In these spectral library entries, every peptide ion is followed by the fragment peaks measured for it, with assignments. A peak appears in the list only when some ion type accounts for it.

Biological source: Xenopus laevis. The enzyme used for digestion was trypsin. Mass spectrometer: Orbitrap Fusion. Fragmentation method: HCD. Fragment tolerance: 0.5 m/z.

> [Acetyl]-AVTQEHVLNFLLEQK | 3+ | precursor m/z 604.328
129.08 100 y1-H2O, 147.04 70 y1
185.20 50 a2, 212.97 38 b2
257.14 49 y2-H2O, 275.10 42 y2
404.25 30 y3 or b7(2+), 493.82 24 y8-H2O(2+)
517.15 78 y4, 690.36 24 b6-H2O
708.38 32 b6, 777.58 31 y6
799.74 46 y13(2+), 849.34 24 y14(2+)
Confidence: 0.99

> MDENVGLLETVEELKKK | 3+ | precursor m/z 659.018
129.05 100 y1-H2O, 147.07 31 y1
247.10 40 b2, 487.86 27 y8(2+)
561.28 65 a5, 694.01 68 y12(2+)
743.45 28 y13(2+), 774.39 31 y6
800.61 32 y14(2+), 873.50 30 y7
922.62 37 y16(2+), 1103.59 39 y9
1216.72 31 y10
Confidence: 0.99